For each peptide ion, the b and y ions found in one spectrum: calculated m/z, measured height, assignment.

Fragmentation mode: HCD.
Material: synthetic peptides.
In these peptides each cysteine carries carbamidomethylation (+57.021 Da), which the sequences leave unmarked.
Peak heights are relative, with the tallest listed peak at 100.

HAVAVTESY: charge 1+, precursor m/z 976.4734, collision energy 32
182.08 (2) = y1
209.10 (84) = b2
269.11 (4) = y2
308.17 (64) = b3
379.21 (100) = b4
398.16 (1) = y3
478.28 (52) = b5
499.20 (3) = y4
579.32 (13) = b6
669.31 (1) = y6
708.37 (14) = b7
768.38 (1) = y7
795.40 (9) = b8

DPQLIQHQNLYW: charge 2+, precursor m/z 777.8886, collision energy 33
205.10 (100) = y1
213.09 (17) = b2
341.15 (65) = b3
368.16 (84) = y2
416.72 (1) = b7^2+
454.23 (65) = b4
480.75 (25) = b8^2+
481.24 (8) = y3
537.77 (65) = b9^2+
567.31 (24) = b5
594.31 (32) = b10^2+
675.84 (2) = b11^2+
695.37 (12) = b6
720.38 (1) = y11^2+
723.35 (1) = y5
832.43 (14) = b7
860.40 (10) = y6
960.49 (20) = b8
988.46 (2) = y7
1074.53 (36) = b9
1101.55 (6) = y8
1187.62 (30) = b10
1214.63 (5) = y9
1350.68 (6) = b11

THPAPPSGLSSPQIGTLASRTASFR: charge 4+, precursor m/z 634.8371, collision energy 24
175.12 (4) = y1
239.11 (16) = b2
373.19 (7) = b8^2+
407.20 (6) = b4
429.73 (13) = b9^2+
473.24 (8) = b10^2+
502.28 (55) = y14^3+
504.26 (3) = b5
531.29 (14) = y15^3+
560.30 (4) = y16^3+
583.82 (18) = y11^2+
629.31 (26) = b13^2+
640.36 (13) = y12^2+
704.39 (7) = y13^2+
710.71 (10) = y21^3+
745.36 (30) = b8
752.92 (100) = y14^2+
766.74 (6) = y23^3+
796.43 (32) = y15^2+
824.44 (3) = y7
839.95 (46) = y16^2+
858.45 (12) = b9
896.49 (3) = y17^2+
945.48 (5) = b10
1032.51 (9) = b11

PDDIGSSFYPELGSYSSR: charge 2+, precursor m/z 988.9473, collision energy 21
175.12 (3) = y1
213.09 (3) = b2
262.15 (3) = y2
328.11 (20) = b3
349.18 (6) = y3
441.20 (21) = b4
498.22 (9) = b5
512.25 (4) = y4
585.25 (10) = b6
599.28 (4) = y5
656.30 (21) = y6
672.28 (9) = b7
769.38 (9) = y7
819.35 (15) = b8
825.39 (2) = y15^2+
882.91 (2) = y16^2+
898.43 (3) = y8
982.42 (37) = b9
995.48 (100) = y9
1158.54 (27) = y10
1208.51 (4) = b11
1305.61 (11) = y11
1321.59 (4) = b12
1378.62 (1) = b13
1392.64 (9) = y12
1479.68 (6) = y13
1536.70 (15) = y14
1649.78 (2) = y15

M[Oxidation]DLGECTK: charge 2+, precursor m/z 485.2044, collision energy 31
147.11 (20) = y1
248.16 (11) = y2
263.07 (39) = b2
376.15 (16) = b3
408.19 (26) = y3
537.23 (8) = y4
594.26 (100) = y5
707.34 (36) = y6
822.37 (24) = y7

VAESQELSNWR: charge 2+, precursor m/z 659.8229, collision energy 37
171.11 (97) = b2
175.12 (32) = y1
300.16 (14) = b3
361.20 (24) = y2
387.19 (3) = b4
475.24 (23) = y3
515.25 (1) = b5
562.27 (100) = y4
675.36 (93) = y5
804.40 (91) = y6
932.46 (40) = y7
1019.49 (98) = y8
1148.53 (49) = y9
1219.57 (27) = y10